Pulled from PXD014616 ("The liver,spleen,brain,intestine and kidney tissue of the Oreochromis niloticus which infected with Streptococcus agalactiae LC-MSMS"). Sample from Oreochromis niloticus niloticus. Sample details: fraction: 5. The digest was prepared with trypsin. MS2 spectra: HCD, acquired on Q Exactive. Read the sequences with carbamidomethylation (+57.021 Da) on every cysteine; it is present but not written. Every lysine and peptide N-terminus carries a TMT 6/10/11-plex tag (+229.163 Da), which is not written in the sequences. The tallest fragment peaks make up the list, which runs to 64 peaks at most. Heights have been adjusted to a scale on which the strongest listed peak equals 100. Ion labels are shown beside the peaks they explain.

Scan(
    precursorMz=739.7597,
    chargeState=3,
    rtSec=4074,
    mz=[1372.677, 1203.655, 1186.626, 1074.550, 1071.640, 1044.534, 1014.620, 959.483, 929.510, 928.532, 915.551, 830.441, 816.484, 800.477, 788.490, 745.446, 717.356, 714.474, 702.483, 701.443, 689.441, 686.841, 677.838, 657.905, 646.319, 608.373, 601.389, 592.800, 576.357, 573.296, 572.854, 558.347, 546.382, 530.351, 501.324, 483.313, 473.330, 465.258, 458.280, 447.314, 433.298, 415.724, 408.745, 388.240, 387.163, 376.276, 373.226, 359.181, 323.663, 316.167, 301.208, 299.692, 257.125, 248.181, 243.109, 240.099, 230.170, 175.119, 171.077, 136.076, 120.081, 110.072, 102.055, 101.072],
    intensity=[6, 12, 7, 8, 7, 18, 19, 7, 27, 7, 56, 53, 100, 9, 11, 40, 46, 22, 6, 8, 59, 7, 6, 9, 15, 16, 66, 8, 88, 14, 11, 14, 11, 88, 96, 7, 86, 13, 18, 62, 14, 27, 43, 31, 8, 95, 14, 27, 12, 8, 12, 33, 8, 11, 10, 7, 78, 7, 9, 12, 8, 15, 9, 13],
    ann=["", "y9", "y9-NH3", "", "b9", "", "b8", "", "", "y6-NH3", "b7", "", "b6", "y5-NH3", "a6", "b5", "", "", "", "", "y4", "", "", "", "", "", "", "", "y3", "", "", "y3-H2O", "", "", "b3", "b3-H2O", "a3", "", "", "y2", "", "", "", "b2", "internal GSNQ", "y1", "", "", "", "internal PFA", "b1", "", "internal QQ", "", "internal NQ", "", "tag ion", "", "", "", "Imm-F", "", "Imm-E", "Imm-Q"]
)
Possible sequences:
#1 ASIPFAVVGSNQQIEAK (prob. 99%)
Modifications: only the fixed ones; Formula: C94[13C]8H167N23[15N]2O29; Precursor error: +0.1 ppm; Share of listed intensity explained: 57%; Species: Oreochromis niloticus; Measured neutral mass: 2216.257 Da